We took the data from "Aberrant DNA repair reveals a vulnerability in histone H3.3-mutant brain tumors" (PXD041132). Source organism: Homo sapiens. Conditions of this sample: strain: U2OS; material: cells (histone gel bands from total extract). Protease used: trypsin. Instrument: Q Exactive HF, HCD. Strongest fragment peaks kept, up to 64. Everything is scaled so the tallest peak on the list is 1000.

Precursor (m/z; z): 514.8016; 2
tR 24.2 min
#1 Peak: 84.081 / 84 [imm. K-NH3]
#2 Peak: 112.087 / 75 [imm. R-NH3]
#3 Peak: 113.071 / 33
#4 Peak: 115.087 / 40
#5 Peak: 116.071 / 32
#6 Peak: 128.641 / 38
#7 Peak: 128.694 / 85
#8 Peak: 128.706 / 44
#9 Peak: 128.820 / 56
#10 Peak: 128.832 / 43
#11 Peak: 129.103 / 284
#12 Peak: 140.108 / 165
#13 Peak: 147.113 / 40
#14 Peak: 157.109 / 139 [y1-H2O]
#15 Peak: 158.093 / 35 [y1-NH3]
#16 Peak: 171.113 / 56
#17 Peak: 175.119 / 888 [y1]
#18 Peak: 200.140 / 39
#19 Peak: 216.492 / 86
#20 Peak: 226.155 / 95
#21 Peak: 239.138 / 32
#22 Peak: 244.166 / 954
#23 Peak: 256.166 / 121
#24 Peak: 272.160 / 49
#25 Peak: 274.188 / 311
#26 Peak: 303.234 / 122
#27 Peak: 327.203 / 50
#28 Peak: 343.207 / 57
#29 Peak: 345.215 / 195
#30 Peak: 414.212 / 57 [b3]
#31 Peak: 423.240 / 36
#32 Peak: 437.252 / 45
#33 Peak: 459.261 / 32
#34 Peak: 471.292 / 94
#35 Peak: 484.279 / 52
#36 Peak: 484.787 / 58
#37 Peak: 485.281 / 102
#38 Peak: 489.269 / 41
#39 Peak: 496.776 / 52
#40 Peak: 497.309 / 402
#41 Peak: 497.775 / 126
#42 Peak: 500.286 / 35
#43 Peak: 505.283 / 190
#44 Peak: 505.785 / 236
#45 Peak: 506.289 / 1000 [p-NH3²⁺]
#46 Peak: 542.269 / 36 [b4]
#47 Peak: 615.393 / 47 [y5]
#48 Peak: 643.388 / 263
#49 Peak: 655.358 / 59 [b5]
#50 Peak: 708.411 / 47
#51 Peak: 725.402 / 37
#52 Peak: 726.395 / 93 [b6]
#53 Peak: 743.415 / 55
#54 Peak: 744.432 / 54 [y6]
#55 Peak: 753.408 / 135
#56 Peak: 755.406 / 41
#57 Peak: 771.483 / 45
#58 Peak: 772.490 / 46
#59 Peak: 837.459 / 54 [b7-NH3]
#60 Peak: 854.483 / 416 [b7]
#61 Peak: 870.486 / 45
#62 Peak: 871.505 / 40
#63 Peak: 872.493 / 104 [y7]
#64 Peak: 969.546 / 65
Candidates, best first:
#1 RQEQIAKR (near certain)
Mods: none
Elemental formula: C42H77N17O13
Monoisotopic mass: 1027.5887 Da
Explained intensity: 37%
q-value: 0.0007
Protein: Small ribosomal subunit protein eS6 (RPS6, P62753)
Stretches of unproven order: none